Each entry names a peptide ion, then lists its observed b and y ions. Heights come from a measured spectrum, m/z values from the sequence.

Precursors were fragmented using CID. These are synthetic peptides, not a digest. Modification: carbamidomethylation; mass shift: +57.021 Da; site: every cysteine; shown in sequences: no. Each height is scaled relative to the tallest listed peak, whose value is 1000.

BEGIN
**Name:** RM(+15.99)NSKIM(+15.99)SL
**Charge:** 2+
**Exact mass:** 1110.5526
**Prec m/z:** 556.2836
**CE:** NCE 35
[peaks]
219.134: 125 <y2>
253.113: 8 <b4++>
304.144: 81 <b2>
304.178: 81 <y5++>
317.160: 4 <b5++>
366.169: 377 <y3>
373.703: 74 <b6++>
404.715: 2 <y7++>
418.187: 145 <b3>
447.220: 752 <b7++>
479.253: 392 <y4>
490.736: 485 <b8++>
505.219: 228 <b4>
607.348: 94 <y5>
633.314: 469 <b5>
694.380: 60 <y6>
746.398: 1000 <b6>
808.423: 61 <y7>
893.433: 35 <b7>
955.459: 53 <y8>
980.465: 3 <b8>
END

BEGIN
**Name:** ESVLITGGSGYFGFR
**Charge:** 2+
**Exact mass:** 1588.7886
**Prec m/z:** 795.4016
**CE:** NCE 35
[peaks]
316.150: 33 <b3>
322.187: 13 <y2>
379.209: 87 <y3>
417.201: 2 <y7++>
429.234: 87 <b4>
445.711: 3 <y8++>
474.222: 4 <y9++>
526.277: 135 <y4>
542.318: 138 <b5>
581.288: 69 <y11++>
637.830: 63 <y12++>
643.366: 73 <b6>
687.364: 58 <y13++>
689.341: 80 <y5>
700.388: 64 <b7>
746.362: 202 <y6>
757.409: 43 <b8>
833.394: 100 <y7>
844.441: 69 <b9>
890.416: 204 <y8>
901.463: 24 <b10>
947.437: 504 <y9>
1048.485: 1000 <y10>
1064.526: 65 <b11>
1161.569: 269 <y11>
1211.594: 54 <b12>
1268.616: 22 <b13>
1274.653: 77 <y12>
1373.721: 2 <y13>
1415.684: 34 <b14>
1460.753: 14 <y14>
END

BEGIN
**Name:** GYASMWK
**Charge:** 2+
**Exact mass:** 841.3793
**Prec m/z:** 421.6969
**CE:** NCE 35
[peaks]
147.113: 18 <y1>
221.092: 336 <b2>
276.136: 3 <y4++>
292.129: 135 <b3>
311.655: 19 <y5++>
333.192: 60 <y2>
379.161: 41 <b4>
393.186: 86 <y6++>
464.233: 41 <y3>
510.202: 41 <b5>
551.265: 281 <y4>
622.302: 1000 <y5>
696.281: 25 <b6>
END

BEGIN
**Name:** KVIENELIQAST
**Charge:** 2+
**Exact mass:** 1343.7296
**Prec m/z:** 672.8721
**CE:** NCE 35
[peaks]
228.171: 7 <b2>
278.135: 36 <y3>
341.255: 56 <b3>
357.195: 15 <b6++>
406.193: 273 <y4>
413.737: 12 <b7++>
519.277: 85 <y5>
584.340: 35 <b5>
632.361: 50 <y6>
713.383: 98 <b6>
761.404: 26 <y7>
826.467: 265 <b7>
875.447: 37 <y8>
939.551: 1000 <b8>
1004.490: 75 <y9>
1067.609: 549 <b9>
1117.573: 24 <y10>
1138.647: 583 <b10>
1216.642: 2 <y11>
1225.679: 12 <b11>
END

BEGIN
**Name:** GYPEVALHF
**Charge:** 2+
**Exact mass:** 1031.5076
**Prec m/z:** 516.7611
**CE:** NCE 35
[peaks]
166.086: 21 <y1>
221.092: 36 <b2>
244.137: 1 <y4++>
293.671: 1 <y5++>
303.145: 46 <y2>
318.145: 4 <b3>
358.192: 1 <y6++>
406.719: 1000 <y7++>
416.229: 15 <y3>
434.222: 58 <b8++>
447.187: 7 <b4>
487.266: 36 <y4>
488.250: 10 <y8++>
546.256: 27 <b5>
586.335: 24 <y5>
617.293: 15 <b6>
715.377: 14 <y6>
730.377: 44 <b7>
812.430: 143 <y7>
867.436: 88 <b8>
END

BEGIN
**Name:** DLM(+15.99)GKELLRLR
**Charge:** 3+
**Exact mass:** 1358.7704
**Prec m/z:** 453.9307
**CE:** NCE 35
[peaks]
144.605: 1 <y2++>
175.119: 15 <y1>
222.656: 2 <y3++>
229.118: 67 <b2>
279.198: 4 <y4++>
281.139: 1 <b5++>
288.203: 8 <y2>
345.660: 2 <b6++>
376.154: 19 <b3>
433.175: 1000 <b4>
444.304: 9 <y3>
458.744: 1 <b8++>
464.309: 26 <y7++>
492.819: 569 <y8++>
557.388: 51 <y4>
561.270: 7 <b5>
566.337: 365 <y9++>
593.337: 5 <b10++>
622.879: 8 <y10++>
670.472: 4 <y5>
690.313: 15 <b6>
799.515: 1 <y6>
803.397: 2 <b7>
916.481: 1 <b8>
984.631: 1 <y8>
1072.582: 1 <b9>
1244.751: 1 <y10>
END

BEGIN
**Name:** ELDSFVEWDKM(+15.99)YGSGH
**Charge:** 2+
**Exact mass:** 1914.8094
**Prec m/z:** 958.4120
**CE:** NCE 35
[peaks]
300.130: 68 <y3>
357.152: 200 <y4>
358.161: 37 <b3>
445.193: 150 <b4>
520.215: 273 <y5>
592.261: 144 <b5>
613.251: 64 <y10++>
625.290: 157 <b10++>
662.785: 160 <y11++>
667.250: 331 <y6>
691.330: 171 <b6>
698.808: 147 <b11++>
736.319: 327 <y12++>
779.835: 984 <y13++>
780.340: 715 <b12++>
795.345: 891 <y7>
808.851: 261 <b13++>
820.372: 650 <b7>
837.349: 719 <y14++>
893.891: 458 <y15++>
910.372: 765 <y8>
1006.452: 195 <b8>
1096.452: 1000 <y9>
1121.479: 356 <b9>
1225.494: 857 <y10>
1249.573: 111 <b10>
1324.563: 280 <y11>
1396.609: 132 <b11>
1471.631: 63 <y12>
1558.663: 73 <y13>
1559.672: 212 <b12>
1616.694: 109 <b13>
1673.690: 20 <y14>
1703.726: 40 <b14>
1760.747: 184 <b15>
1786.774: 14 <y15>
END